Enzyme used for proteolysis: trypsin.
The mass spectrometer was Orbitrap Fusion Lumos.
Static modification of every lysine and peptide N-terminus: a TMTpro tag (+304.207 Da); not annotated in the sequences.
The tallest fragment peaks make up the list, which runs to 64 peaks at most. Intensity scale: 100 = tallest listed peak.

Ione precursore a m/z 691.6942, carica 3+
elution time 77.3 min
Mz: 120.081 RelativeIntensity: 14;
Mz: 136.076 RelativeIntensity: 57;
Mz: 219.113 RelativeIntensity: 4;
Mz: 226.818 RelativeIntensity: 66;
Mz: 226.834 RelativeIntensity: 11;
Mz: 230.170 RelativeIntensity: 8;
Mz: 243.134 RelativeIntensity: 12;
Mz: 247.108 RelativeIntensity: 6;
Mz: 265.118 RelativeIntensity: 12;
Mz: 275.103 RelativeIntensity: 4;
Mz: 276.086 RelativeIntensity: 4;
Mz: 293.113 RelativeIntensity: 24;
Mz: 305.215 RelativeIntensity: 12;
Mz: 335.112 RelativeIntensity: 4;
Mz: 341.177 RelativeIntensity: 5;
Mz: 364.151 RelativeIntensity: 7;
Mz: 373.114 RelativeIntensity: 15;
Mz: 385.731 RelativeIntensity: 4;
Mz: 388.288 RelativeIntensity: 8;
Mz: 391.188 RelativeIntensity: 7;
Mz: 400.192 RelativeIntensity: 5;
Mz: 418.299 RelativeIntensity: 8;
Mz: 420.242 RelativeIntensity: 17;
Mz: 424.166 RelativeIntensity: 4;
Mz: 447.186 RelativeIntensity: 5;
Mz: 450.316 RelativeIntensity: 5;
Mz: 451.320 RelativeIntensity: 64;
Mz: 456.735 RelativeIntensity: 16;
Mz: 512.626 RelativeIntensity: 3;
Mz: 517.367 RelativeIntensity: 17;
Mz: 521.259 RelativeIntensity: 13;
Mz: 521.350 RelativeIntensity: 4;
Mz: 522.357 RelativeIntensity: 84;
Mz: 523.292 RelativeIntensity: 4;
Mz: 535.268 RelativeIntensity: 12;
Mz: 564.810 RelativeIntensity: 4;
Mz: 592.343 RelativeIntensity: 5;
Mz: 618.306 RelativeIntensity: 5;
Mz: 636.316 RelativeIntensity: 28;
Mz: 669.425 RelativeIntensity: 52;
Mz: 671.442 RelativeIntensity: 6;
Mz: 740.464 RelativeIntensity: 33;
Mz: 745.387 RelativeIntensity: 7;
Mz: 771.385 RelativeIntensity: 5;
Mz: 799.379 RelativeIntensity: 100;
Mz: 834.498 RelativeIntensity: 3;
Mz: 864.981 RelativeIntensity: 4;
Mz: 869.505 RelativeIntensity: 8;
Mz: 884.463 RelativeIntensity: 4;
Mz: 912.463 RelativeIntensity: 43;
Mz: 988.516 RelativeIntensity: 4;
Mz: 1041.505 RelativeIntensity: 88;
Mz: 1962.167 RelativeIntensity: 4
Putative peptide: N(deam)DTYLEYEAFAK
Match confidence: confident
Elemental formula: C83[13C]14H143N15[15N]4O30
Calculated mass: 2072.0599 Da
Intensity explained: 73%
Cleavages seen: 11 of 11
Measured neutral mass: 2072.061 Da
Order not fixed by the main ion series: none
Peak labels:
Mz: 120.081 RelativeIntensity: 14 assignment: immonium F;
Mz: 136.076 RelativeIntensity: 57 assignment: immonium Y;
Mz: 219.113 RelativeIntensity: 4 assignment: internal-AF;
Mz: 226.818 RelativeIntensity: 66 assignment: ?;
Mz: 226.834 RelativeIntensity: 11 assignment: ?;
Mz: 230.170 RelativeIntensity: 8 assignment: ?;
Mz: 243.134 RelativeIntensity: 12 assignment: internal-LE;
Mz: 247.108 RelativeIntensity: 6 assignment: internal-TY-H2O;
Mz: 265.118 RelativeIntensity: 12 assignment: internal-TY;
Mz: 275.103 RelativeIntensity: 4 assignment: internal-EY-H2O;
Mz: 276.086 RelativeIntensity: 4 assignment: ?;
Mz: 293.113 RelativeIntensity: 24 assignment: internal-EY;
Mz: 305.215 RelativeIntensity: 12 assignment: tag ion;
Mz: 335.112 RelativeIntensity: 4 assignment: ?;
Mz: 341.177 RelativeIntensity: 5 assignment: ?;
Mz: 364.151 RelativeIntensity: 7 assignment: internal-YEA;
Mz: 373.114 RelativeIntensity: 15 assignment: ?;
Mz: 385.731 RelativeIntensity: 4 assignment: ?;
Mz: 388.288 RelativeIntensity: 8 assignment: ?;
Mz: 391.188 RelativeIntensity: 7 assignment: ?;
Mz: 400.192 RelativeIntensity: 5 assignment: ?;
Mz: 418.299 RelativeIntensity: 8 assignment: ?;
Mz: 420.242 RelativeIntensity: 17 assignment: b1;
Mz: 424.166 RelativeIntensity: 4 assignment: ?;
Mz: 447.186 RelativeIntensity: 5 assignment: ?;
Mz: 450.316 RelativeIntensity: 5 assignment: ?;
Mz: 451.320 RelativeIntensity: 64 assignment: y1;
Mz: 456.735 RelativeIntensity: 16 assignment: ?;
Mz: 512.626 RelativeIntensity: 3 assignment: ?;
Mz: 517.367 RelativeIntensity: 17 assignment: ?;
Mz: 521.259 RelativeIntensity: 13 assignment: ?;
Mz: 521.350 RelativeIntensity: 4 assignment: ?;
Mz: 522.357 RelativeIntensity: 84 assignment: y2;
Mz: 523.292 RelativeIntensity: 4 assignment: ?;
Mz: 535.268 RelativeIntensity: 12 assignment: b2;
Mz: 564.810 RelativeIntensity: 4 assignment: ?;
Mz: 592.343 RelativeIntensity: 5 assignment: ?;
Mz: 618.306 RelativeIntensity: 5 assignment: b3-H2O;
Mz: 636.316 RelativeIntensity: 28 assignment: b3;
Mz: 669.425 RelativeIntensity: 52 assignment: y3;
Mz: 671.442 RelativeIntensity: 6 assignment: ?;
Mz: 740.464 RelativeIntensity: 33 assignment: y4;
Mz: 745.387 RelativeIntensity: 7 assignment: ?;
Mz: 771.385 RelativeIntensity: 5 assignment: a4;
Mz: 799.379 RelativeIntensity: 100 assignment: b4;
Mz: 834.498 RelativeIntensity: 3 assignment: ?;
Mz: 864.981 RelativeIntensity: 4 assignment: ?;
Mz: 869.505 RelativeIntensity: 8 assignment: y5;
Mz: 884.463 RelativeIntensity: 4 assignment: a5;
Mz: 912.463 RelativeIntensity: 43 assignment: b5;
Mz: 988.516 RelativeIntensity: 4 assignment: ?;
Mz: 1041.505 RelativeIntensity: 88 assignment: b6;
Mz: 1962.167 RelativeIntensity: 4 assignment: ?